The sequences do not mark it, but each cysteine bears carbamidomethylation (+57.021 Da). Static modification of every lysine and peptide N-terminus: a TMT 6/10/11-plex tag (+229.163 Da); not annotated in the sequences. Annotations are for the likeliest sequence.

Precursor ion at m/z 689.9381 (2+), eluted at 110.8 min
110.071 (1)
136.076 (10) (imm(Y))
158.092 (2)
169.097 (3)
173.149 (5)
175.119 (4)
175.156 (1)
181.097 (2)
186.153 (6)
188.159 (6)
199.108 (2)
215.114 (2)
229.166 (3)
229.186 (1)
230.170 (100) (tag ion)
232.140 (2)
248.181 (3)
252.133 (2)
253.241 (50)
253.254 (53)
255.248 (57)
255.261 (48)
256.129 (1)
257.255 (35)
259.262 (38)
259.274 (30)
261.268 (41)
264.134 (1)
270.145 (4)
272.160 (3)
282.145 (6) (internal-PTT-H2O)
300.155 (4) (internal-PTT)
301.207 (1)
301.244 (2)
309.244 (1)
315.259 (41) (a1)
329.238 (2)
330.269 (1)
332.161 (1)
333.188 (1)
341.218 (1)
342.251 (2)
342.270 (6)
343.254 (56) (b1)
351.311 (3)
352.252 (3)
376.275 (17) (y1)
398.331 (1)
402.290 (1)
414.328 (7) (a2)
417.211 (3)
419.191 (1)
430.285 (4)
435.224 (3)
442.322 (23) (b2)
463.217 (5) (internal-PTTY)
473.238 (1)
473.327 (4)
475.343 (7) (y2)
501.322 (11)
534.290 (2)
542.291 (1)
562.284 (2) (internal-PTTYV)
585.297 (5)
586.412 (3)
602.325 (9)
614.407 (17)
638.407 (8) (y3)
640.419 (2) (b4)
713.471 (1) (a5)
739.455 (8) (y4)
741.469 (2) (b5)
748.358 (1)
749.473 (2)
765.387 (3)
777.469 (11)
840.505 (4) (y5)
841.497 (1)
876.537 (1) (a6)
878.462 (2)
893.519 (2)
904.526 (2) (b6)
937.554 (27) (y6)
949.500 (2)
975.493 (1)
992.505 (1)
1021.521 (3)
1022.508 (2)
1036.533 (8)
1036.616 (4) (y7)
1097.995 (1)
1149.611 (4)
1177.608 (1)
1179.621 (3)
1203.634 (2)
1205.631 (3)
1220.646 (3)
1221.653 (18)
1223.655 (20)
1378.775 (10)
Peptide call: IVPTTYVK
P(correct): 0.99
Calculated mass: 1377.8637 Da
Precursor error: -1.5 ppm
Explained intensity: 36%
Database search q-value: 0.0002
Order not shown by the fragments: none
Looks chimeric with: LSALYPATTGR [z=2] - 175.119 = y1 | 232.140 = y2 | 333.188 = y3 | 430.285 = b2 | 501.322 = b3 | 602.325 = y6 | 614.407 = b4 | 765.387 = y7 | 777.469 = b5

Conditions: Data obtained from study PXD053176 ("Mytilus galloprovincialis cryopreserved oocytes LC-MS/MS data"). Taxon: Mytilus galloprovincialis. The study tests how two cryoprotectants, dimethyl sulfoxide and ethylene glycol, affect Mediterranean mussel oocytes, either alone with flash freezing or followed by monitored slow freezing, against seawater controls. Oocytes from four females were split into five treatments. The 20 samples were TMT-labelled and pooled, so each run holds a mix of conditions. The sample: material: oocytes; multiplexed conditions: seawater control, DMSO 1.5 M, ethylene glycol 1.5 M, each cryoprotectant with flash freezing or monitored slow freezing; fraction: 7. Enzymatic digestion was performed using trypsin. Note that the instrument was LTQ Orbitrap Elite.